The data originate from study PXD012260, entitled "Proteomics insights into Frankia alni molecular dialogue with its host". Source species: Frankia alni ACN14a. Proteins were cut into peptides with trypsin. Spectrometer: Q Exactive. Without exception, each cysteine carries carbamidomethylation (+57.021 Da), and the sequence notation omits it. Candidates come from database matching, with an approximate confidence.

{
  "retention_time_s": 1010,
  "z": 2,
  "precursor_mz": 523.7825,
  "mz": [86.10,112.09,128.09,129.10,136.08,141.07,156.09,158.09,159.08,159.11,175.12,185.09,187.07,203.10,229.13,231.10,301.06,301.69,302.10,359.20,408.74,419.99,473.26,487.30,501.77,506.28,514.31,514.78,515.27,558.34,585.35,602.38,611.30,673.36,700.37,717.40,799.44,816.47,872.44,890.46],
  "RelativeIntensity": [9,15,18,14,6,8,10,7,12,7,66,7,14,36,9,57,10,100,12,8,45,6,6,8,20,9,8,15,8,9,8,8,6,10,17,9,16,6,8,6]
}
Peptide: TEVDASLRR [firm, 99%]
Modified residues: none; Theoretical neutral mass: 1045.5516 Da; Explained intensity: 74%; Source protein: Aldo/keto reductase (FRAAL0602, Q0RT27); Residues: 103-111; Residues the ladder does not order: A5-R8
Annotated peaks: 86.10 imm. L/I, 112.09 imm. R-NH3, 141.07 AS-H2O internal, 158.09 y1-NH3+, 159.08 AS internal, 175.12 y1+, 187.07 DA internal, 203.10 a2+, 231.10 b2+, 301.69 y5++, 359.20 y6++, 408.74 y7++, 473.26 y8++, 514.31 y4-NH3+, 514.78 precursor-H2O++, 515.27 precursor-NH3++, 585.35 y5-NH3+, 602.38 y5+, 700.37 y6-NH3+, 717.40 y6+, 799.44 y7-NH3+, 816.47 y7+, 872.44 b8+